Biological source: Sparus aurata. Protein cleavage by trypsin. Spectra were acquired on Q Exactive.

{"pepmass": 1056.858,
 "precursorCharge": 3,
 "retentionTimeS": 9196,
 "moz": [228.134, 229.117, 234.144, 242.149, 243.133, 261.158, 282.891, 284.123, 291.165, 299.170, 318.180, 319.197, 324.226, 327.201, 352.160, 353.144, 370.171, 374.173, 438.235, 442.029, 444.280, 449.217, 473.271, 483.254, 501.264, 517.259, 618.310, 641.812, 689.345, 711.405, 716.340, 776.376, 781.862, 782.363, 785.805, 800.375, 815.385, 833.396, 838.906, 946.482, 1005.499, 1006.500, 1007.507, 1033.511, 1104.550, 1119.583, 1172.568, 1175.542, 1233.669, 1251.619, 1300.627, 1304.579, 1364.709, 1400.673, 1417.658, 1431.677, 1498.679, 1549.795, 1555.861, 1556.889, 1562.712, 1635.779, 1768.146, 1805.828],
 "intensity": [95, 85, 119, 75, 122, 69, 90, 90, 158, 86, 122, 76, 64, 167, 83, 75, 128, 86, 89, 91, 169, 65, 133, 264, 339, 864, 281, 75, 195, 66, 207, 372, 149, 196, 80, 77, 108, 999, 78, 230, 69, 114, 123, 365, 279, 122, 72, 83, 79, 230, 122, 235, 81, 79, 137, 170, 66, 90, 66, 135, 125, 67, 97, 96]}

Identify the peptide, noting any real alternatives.
SVGSGLPLSESGTQMMLEIFASIGSATPEGSK
ID confidence: 99%

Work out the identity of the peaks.
* 234.144 = y2
* 243.133 = int. LE
* 261.158 = int. IF
* 284.123 = int. PEG
* 291.165 = y3
* 324.226 = int. LPL
* 370.171 = b5-H2O
* 374.173 = int. MLE
* 473.271 = a6
* 483.254 = b6-H2O
* 501.264 = b6
* 517.259 = y5
* 618.310 = y6
* 689.345 = y7
* 711.405 = b8
* 776.376 = y8
* 815.385 = y9-H2O
* 833.396 = y9
* 946.482 = y10
* 1033.511 = y11
* 1104.550 = y12
* 1172.568 = b13
* 1251.619 = y13
* 1300.627 = b14
* 1364.709 = y14
* 1431.677 = b15
* 1562.712 = b16

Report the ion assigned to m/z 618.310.
m/z 618.310, ion y6, the last 6 residues (TPEGSK), charge 1+.

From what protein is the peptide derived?
Cullin 7 (CUL7, A0A671YEL9), residues 931 to 962.

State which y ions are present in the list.
y2, y3, y5, y6, y7, y8, y9, y10, y11, y12, y13 and y14.